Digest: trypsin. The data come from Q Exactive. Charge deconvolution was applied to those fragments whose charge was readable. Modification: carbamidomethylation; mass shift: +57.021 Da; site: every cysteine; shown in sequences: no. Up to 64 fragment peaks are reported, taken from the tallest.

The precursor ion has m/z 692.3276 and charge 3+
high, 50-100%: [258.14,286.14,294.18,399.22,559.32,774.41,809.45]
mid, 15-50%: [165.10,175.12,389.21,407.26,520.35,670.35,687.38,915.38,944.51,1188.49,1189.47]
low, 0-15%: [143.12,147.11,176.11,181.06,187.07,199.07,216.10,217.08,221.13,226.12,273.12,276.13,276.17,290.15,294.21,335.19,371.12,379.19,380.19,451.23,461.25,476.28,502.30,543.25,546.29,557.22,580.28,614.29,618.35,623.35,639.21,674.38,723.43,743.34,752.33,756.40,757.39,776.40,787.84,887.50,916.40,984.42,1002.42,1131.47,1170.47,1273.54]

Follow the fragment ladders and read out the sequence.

With m/z 692.3276 and charge 3+, the precursor has a neutral mass of 2073.961 Da.

The y-ion series, read from the C-terminus, with a start of 19.018 (water plus a proton):
y1 175.12: +156.10 = R
y2 290.15: +115.03 = D
y3 389.21: +99.06 = V
y4 502.30: +113.09 = L/I
y5 559.32: +57.02 = G
y6 687.38: +128.06 = Q
y7 774.41: +87.03 = S
y8 887.50: +113.09 = L/I
y9 944.51: +57.01 = G
From the end of the y ladder to the whole peptide (MH+): 1130.46 = an unassigned stretch

b ladder from the N-terminus, baseline proton = 1.007:
b? 543.25: +542.24 = an unassigned stretch
b? 614.29: +71.04 = A
b? 743.34: +129.05 = E
b? 915.38: +172.04 = possibly D + G
b? 1002.42: +87.04 = S
b? 1131.47: +129.05 = E
b? 1188.49: +57.02 = G

These steps get as far as <gap 542.24>AE<gap 172.04>SEGLSQGLVDR, leaving the gaps open. L is written for L/I.

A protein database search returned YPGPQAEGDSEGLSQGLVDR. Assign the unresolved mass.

542.24 = YPGPQ (calculated 542.249)
172.04 = GD (calculated 172.048)
Peptide mass: 2073.960 Da (calculated).

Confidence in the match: 99%
Interpreted peaks: 175.12 -> y1, 290.15 -> y2, 389.21 -> y3, 502.30 -> y4, 559.32 -> y5, 687.38 -> y6, 774.41 -> y7, 887.50 -> y8, 944.51 -> y9, 543.25 -> b5, 614.29 -> b6, 743.34 -> b7, 915.38 -> b9, 1002.42 -> b10, 1131.47 -> b11, 1188.49 -> b12, 273.12 -> y2-NH3, 670.35 -> y6-NH3, 335.19 -> y6-H2O(2+), 756.40 -> y7-H2O, 757.39 -> y7-NH3, 379.19 -> y7-NH3(2+), 984.42 -> b10-H2O, 1170.47 -> b12-H2O, 187.07 -> internal EG, 199.07 -> internal SE-H2O, 216.10 -> internal SQ, 217.08 -> internal SE, 226.12 -> internal PQ, 258.14 -> internal GLS, 380.19 -> internal PGPQ, 451.23 -> internal PGPQA, 580.28 -> internal PGPQAE